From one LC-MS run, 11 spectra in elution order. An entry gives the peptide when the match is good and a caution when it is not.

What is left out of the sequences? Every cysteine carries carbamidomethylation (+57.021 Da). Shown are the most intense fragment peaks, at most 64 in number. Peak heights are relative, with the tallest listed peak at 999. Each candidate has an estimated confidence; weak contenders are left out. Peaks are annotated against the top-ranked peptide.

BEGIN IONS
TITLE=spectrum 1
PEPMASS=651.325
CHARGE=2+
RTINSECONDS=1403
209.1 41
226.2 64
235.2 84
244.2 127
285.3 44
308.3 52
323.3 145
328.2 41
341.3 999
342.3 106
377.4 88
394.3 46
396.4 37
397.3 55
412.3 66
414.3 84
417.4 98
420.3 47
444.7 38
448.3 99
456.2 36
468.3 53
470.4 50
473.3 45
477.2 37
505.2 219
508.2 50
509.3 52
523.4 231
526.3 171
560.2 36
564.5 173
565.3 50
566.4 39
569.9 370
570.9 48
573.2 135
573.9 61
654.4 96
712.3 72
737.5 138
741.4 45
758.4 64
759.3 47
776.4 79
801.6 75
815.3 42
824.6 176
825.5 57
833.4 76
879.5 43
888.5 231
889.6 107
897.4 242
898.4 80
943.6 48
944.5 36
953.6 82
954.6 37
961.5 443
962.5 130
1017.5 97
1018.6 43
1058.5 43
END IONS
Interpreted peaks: y2-H2O = 226.2; y2 = 244.2; b3 = 285.3; y3-H2O = 323.3; y3 = 341.3; b4-NH3 = 397.3; b4 = 414.3; y9 2+ = 444.7; a5 = 473.3; y5 = 526.3; y11-H2O 2+ = 564.5; y7 = 654.4; b8-H2O = 758.4; b8 = 776.4; y8 = 801.6; b9-H2O = 815.3; b9 = 833.4; y9 = 888.5; y9 13C = 889.6; b10 = 961.5; b10 13C = 962.5; y10 = 1017.5; y10 13C = 1018.6; b11 = 1058.5
Match: VGQESM(ox)GAGKPPK, 0.90
PTMs: oxidation on M6
Measured neutral mass: 1300.635 Da

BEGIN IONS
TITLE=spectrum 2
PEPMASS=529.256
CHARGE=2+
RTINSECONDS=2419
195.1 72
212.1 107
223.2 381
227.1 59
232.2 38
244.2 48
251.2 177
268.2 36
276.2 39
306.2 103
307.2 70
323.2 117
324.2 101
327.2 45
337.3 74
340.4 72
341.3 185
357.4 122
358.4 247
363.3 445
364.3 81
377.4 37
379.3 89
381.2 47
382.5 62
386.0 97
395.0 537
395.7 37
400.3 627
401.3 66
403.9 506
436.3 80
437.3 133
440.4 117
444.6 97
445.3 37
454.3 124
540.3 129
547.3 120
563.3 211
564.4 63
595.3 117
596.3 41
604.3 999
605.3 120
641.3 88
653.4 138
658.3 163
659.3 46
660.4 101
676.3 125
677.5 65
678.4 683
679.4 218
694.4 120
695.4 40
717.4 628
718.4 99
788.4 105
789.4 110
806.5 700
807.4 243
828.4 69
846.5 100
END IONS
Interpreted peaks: b2-NH3 = 195.1; b2 = 212.1; y2 = 232.2; b3-H2O = 323.2; b3 = 341.3; y4 = 400.3; y4 13C = 401.3; b4-H2O = 436.3; b4-NH3 = 437.3; b4 = 454.3; y5 = 547.3; y6 = 604.3; y6 13C = 605.3; b6-NH3 = 641.3; b6 = 658.3; b6 13C = 659.3; y7 = 717.4; y7 13C = 718.4; y8-H2O = 828.4; y8 = 846.5
Match: NPELGM(ox)PAGR, 0.99
PTMs: oxidation on M6
Measured neutral mass: 1056.497 Da

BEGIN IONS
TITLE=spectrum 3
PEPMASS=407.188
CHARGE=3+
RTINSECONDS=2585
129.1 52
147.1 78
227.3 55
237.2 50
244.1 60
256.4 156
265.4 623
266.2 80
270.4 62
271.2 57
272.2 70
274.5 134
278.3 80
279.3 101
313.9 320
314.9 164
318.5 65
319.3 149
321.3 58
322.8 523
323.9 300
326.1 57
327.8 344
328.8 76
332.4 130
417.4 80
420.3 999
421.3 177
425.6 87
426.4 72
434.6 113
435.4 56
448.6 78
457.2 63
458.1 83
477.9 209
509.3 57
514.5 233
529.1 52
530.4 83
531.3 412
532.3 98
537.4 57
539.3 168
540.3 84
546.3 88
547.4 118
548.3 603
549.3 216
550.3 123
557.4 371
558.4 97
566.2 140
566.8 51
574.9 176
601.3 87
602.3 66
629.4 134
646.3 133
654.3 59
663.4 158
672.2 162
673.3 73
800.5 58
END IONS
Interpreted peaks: y1-H2O = 129.1; y1 = 147.1; b5 2+ = 279.3; b6-H2O 2+ = 327.8; y5 2+ = 332.4; y3 = 420.3; y3 13C = 421.3; y4-H2O = 530.4; y4-NH3 = 531.3; y4-NH3 13C = 532.3; b9 2+ = 537.4; b5-H2O = 539.3; y4 = 548.3; y4 13C = 549.3; b5 = 557.4; b5 13C = 558.4; y9 2+ = 574.9; b6-H2O = 654.3; y5 = 663.4; b6 = 672.2; b6 13C = 673.3; b7 = 800.5
Match: ANHSFDQLCK, 0.99
PTMs: only the fixed ones
Measured neutral mass: 1218.542 Da

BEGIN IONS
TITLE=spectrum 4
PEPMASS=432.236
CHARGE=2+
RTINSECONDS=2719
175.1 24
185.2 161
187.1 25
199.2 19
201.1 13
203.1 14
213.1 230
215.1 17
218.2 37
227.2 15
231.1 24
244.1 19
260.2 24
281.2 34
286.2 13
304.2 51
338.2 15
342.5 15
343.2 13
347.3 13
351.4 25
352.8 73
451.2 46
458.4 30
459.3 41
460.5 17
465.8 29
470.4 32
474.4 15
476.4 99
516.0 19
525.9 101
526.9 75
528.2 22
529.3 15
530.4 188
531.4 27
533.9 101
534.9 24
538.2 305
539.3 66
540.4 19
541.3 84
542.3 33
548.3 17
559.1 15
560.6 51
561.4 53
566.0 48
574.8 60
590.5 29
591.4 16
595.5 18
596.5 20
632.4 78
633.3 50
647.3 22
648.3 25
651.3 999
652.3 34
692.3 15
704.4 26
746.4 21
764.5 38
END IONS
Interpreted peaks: y1 = 175.1; a2 = 185.2; b2 = 213.1; y2 = 304.2; y3 = 451.2; y4 = 538.2; y4 13C = 539.3; y5 = 651.3; y5 13C = 652.3; y6-H2O = 746.4; y6 = 764.5
Match: VLLSM(ox)ER, 0.99
PTMs: oxidation on M5
Measured neutral mass: 862.457 Da

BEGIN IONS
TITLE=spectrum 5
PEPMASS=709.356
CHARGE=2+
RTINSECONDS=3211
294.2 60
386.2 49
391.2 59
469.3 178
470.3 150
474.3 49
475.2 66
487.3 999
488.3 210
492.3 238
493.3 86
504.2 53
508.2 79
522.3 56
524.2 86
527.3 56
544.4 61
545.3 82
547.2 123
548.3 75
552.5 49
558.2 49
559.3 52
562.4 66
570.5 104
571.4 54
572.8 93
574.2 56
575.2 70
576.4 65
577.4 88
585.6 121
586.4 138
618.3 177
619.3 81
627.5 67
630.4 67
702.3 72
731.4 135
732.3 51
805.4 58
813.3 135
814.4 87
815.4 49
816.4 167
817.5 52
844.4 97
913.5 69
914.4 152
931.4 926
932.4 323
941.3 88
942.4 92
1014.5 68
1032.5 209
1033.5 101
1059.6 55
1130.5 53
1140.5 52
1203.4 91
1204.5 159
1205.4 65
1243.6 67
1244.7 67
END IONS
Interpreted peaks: b3 = 386.2; y4-H2O or b4-H2O = 469.3; y4 = 487.3; y4 13C = 488.3; b5 = 574.2; y6 = 731.4; y6 13C = 732.3; b7 = 816.4; b7 13C = 817.5; y7 = 844.4; b8-NH3 = 914.4; y8 or b8 = 931.4; y9-H2O = 1014.5; y9 = 1032.5; y9 13C = 1033.5; b9 = 1059.6; b10 = 1130.5; b11 = 1243.6
Match: NDRTSIEDQALR, 0.99
PTMs: none
Measured neutral mass: 1416.697 Da

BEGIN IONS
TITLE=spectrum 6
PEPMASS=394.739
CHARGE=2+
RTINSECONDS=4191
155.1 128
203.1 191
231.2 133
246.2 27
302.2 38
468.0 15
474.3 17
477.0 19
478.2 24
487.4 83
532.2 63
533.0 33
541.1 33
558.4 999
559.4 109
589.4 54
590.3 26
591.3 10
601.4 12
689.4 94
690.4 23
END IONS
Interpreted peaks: a2 = 203.1; b2 = 231.2; b3 = 302.2; y5 = 487.4; y6 = 558.4; y6 13C = 559.4; y7 = 689.4; y7 13C = 690.4
Match: VMAIGGLK, 0.90
PTMs: none
Measured neutral mass: 787.463 Da

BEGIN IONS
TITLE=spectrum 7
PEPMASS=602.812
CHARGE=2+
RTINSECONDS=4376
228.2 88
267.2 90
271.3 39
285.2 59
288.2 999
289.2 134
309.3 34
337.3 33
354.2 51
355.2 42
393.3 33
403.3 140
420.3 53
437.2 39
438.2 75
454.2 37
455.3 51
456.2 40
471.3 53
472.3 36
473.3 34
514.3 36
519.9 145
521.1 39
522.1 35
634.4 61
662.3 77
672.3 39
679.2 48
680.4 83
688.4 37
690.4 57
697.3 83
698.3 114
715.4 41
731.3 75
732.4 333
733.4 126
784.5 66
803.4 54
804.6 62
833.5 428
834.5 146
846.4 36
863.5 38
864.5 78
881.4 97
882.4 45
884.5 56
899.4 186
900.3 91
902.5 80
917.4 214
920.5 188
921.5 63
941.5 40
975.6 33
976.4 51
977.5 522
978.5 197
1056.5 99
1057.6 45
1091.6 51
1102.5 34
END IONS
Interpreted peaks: b2 = 228.2; b3-H2O = 267.2; b3 = 285.2; y2 = 288.2; b4-H2O = 354.2; y3 = 403.3; b5-H2O = 455.3; b7-H2O = 697.3; b7-NH3 = 698.3; y6 = 732.4; y6 13C = 733.4; b8-H2O = 784.5; y7 = 833.5; y7 13C = 834.5; b9-H2O = 899.4; b9-H2O 13C = 900.3; y8-H2O = 902.5; b9 = 917.4; y8 = 920.5; y8 13C = 921.5; y9 = 977.5; y9 13C = 978.5; y10 = 1091.6
Match: LNGSTEISDLR, 0.50; alternatively INGSTEISDLR, 0.50
Measured neutral mass: 1203.609 Da

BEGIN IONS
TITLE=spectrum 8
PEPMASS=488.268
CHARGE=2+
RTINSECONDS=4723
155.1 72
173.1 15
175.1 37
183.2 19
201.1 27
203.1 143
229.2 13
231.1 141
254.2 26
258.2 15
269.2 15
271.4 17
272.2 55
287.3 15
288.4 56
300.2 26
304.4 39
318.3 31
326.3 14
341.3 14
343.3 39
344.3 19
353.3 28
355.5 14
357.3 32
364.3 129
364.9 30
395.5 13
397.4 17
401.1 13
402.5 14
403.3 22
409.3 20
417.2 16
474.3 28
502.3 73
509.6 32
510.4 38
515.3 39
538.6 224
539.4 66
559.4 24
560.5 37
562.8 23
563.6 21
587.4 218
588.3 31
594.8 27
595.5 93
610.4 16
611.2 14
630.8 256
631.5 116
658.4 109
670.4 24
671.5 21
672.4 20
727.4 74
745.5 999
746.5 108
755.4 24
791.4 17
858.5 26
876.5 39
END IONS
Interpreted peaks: y1 = 175.1; a2 = 203.1; b2 = 231.1; b3-H2O = 300.2; b3 = 318.3; y7-H2O 2+ = 364.3; b5 = 502.3; b6 = 559.4; y5 = 587.4; y5 13C = 588.3; y6 = 658.4; b7 = 672.4; y7-H2O = 727.4; y7 = 745.5; y7 13C = 746.5; y8-H2O = 858.5; y8 = 876.5
Match: VMSALGLER, 0.99
PTMs: none
Measured neutral mass: 974.521 Da

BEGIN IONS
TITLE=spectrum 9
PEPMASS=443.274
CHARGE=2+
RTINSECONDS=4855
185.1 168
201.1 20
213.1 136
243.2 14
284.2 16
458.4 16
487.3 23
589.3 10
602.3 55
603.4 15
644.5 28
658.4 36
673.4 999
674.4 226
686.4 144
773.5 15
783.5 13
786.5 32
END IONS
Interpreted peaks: a2 = 185.1; b2 = 213.1; y2-NH3 = 243.2; b3 = 284.2; y4 = 487.3; y5 = 602.3; y5 13C = 603.4; y6 = 673.4; y6 13C = 674.4; y7 = 786.5
Match: VIADLNLK, 0.99
PTMs: none
Measured neutral mass: 884.533 Da

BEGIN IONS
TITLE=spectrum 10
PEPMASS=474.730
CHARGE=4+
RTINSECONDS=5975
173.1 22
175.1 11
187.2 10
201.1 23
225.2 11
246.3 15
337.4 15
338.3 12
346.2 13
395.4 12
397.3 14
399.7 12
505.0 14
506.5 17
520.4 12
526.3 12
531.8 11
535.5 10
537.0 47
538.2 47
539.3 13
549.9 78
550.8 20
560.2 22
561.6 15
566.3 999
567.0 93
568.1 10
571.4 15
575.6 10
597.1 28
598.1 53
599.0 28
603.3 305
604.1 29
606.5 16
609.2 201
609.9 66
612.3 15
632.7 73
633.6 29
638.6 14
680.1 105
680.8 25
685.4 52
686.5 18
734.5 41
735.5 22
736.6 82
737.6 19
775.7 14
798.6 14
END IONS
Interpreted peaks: a2 = 173.1; b2 = 201.1; y12 3+ = 537.0; b9 2+ = 549.9; y13 3+ = 566.3; y14-H2O 3+ or y14-NH3 3+ = 603.3; y14 3+ = 609.2; y10 2+ or b11 2+ = 680.1; y5 = 685.4; y5 13C = 686.5; y11 2+ or b12 2+ = 736.6
Match: AESHIYMEHLFIYDK, 0.99
PTMs: none
Measured neutral mass: 1894.891 Da

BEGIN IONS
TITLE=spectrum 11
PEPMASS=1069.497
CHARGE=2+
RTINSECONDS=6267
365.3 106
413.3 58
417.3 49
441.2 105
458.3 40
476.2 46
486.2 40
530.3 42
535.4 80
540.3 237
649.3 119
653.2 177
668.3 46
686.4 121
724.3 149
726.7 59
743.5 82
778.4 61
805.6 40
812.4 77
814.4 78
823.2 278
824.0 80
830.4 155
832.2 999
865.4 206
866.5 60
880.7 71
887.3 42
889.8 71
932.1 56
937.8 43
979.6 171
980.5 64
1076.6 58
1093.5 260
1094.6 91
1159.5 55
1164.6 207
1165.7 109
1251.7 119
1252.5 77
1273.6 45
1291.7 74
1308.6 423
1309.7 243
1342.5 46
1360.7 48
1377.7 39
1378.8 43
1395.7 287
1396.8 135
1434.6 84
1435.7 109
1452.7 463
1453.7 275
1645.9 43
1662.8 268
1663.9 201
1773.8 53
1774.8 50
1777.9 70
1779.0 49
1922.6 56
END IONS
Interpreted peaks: y3 = 365.3; b4-H2O = 458.3; b4 = 476.2; y5 = 535.4; y6 = 649.3; b6-H2O = 668.3; b6 = 686.4; b7 = 743.5; y7 = 778.4; b8-H2O = 812.4; y17-H2O 2+ = 823.2; b8 = 830.4; y17 2+ = 832.2; y8 = 865.4; y8 13C = 866.5; b9 = 887.3; y9 = 979.6; y9 13C = 980.5; y10-NH3 = 1076.6; y10 = 1093.5; y10 13C = 1094.6; b12 = 1159.5; y11 = 1164.6; y11 13C = 1165.7; y12 = 1251.7; y12 13C = 1252.5; b13 = 1273.6; y13-NH3 = 1291.7; y13 = 1308.6; y13 13C = 1309.7; b14-H2O = 1342.5; b14 = 1360.7; y14-H2O = 1377.7; y14-NH3 = 1378.8; y14 = 1395.7; y14 13C = 1396.8; y15-H2O = 1434.6; y15-NH3 = 1435.7; y15 = 1452.7; y15 13C = 1453.7; y17-NH3 = 1645.9; y17 = 1662.8; y17 13C = 1663.9; b18 = 1773.8; b18 13C = 1774.8; y18 = 1777.9; y18 13C = 1779.0
Match: TVCDPLGSGSANNSENGLFAK, 0.99
PTMs: only the fixed ones
Measured neutral mass: 2136.979 Da

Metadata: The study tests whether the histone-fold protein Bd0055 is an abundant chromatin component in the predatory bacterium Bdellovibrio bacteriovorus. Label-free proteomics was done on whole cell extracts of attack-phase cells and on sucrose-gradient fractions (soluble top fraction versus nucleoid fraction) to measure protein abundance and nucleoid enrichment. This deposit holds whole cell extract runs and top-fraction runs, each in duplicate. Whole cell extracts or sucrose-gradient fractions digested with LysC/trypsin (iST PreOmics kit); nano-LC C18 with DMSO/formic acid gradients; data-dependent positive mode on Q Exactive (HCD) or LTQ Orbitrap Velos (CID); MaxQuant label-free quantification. Conditions of this sample: organism: Bdellovibrio bacteriovorus; material: cells; extract: sucrose gradient top fraction (soluble cytosolic proteins); method: LTQ Orbitrap Velos, CID, 120 min stepped gradient. The peptides result from digestion with trypsin. The experiment used CID for fragmentation. Fragment tolerance: 0.5 m/z.